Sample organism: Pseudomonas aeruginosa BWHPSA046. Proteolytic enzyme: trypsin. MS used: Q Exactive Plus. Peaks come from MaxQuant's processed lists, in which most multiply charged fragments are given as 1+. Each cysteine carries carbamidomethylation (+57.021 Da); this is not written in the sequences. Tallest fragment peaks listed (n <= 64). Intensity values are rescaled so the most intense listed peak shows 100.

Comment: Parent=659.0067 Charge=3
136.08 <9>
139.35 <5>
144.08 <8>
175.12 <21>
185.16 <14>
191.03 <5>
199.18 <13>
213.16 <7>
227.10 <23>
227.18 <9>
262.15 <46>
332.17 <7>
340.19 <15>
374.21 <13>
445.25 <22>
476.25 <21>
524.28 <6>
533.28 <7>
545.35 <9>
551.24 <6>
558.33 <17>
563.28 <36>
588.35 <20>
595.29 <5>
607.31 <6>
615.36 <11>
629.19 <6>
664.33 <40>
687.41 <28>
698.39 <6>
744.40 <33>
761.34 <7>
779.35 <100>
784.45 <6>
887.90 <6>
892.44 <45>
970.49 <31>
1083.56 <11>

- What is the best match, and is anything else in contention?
  LLM(+15.99)AIGEPELLDTSVDSR
Est. probability: 0.99

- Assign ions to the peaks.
  175.12 y1 | 199.18 a2 | 227.10 int(EP) | 227.18 b2 | 262.15 y2 | 332.17 int(LM(+15.99)A) | 340.19 int(PEL) | 374.21 b3 | 445.25 b4 | 476.25 y4 | 558.33 b5 | 563.28 y5 | 607.31 y11-H2O++ | 615.36 b6 | 664.33 y6 | 744.40 b7 | 761.34 y7-H2O | 779.35 y7 | 892.44 y8 | 970.49 b9

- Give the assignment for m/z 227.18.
  m/z 227.18 is due to b2, that is, the first 2 residues (LL), charge 1+.